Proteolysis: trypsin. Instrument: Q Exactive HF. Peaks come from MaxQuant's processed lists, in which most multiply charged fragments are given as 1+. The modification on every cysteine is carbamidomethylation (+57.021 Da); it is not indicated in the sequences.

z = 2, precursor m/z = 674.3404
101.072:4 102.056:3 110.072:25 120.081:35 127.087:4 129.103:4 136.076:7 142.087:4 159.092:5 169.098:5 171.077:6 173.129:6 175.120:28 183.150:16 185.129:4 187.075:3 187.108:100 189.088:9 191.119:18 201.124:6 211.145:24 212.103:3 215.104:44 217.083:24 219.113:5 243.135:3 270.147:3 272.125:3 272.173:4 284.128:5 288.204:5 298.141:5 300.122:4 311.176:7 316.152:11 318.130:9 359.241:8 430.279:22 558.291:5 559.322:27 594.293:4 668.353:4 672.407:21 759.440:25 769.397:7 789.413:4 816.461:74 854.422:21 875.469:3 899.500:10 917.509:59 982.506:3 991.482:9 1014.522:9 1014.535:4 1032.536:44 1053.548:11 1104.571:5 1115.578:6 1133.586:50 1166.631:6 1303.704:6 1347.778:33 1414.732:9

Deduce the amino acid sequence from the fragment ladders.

The precursor at m/z 674.3404 with charge 2+ has a neutral mass of 1346.666 Da.

y ladder, read from the C-terminal end, beginning with water plus a proton (19.018):
y1 175.120: +156.102 = R
y2 288.204: +113.084 = L/I
y3 359.241: +71.037 = A
y4 430.279: +71.038 = A
y5 559.322: +129.043 = E
y6 672.407: +113.085 = L/I
y7 759.440: +87.033 = S
y8 816.461: +57.021 = G
y9 917.509: +101.048 = T
y10 1032.536: +115.027 = D
y11 1133.586: +101.050 = T
Step from the last y ion to MH+: 214.09 = maybe D + V; order not shown

Series: b; read from: N-terminus; start: a proton (1.007):
b2 215.104: +214.097 = maybe D + V; order not shown
b3 316.152: +101.048 = T

What the steps support is [214.097 Da]TDTGSLEAALR; they leave the rest open. I and L are not distinguished.

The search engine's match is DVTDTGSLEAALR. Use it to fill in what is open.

Gap 214.097 -> DV (214.095)
The peptide's calculated mass is 1346.668 Da.

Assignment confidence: secure, 99%
Fragment annotation:
ion	m/z
y1	175.120
y2	288.204
y3	359.241
y4	430.279
y5	559.322
y6	672.407
y7	759.440
y8	816.461
y9	917.509
y10	1032.536
y11	1133.586
b2	215.104
b3	316.152
y9-H2O	899.500
y10-H2O	1014.522
y11-H2O	1115.578
y11-H2O++	558.291
b3-H2O	298.141
a2	187.108
int. VT-CO	173.129
int. AL	185.129
int. TD-CO	189.088
int. VT	201.124
int. TD	217.083
int. LE	243.135
int. EAA	272.125
int. TDT-H2O	300.122
int. TDT	318.130
imm(E)	102.056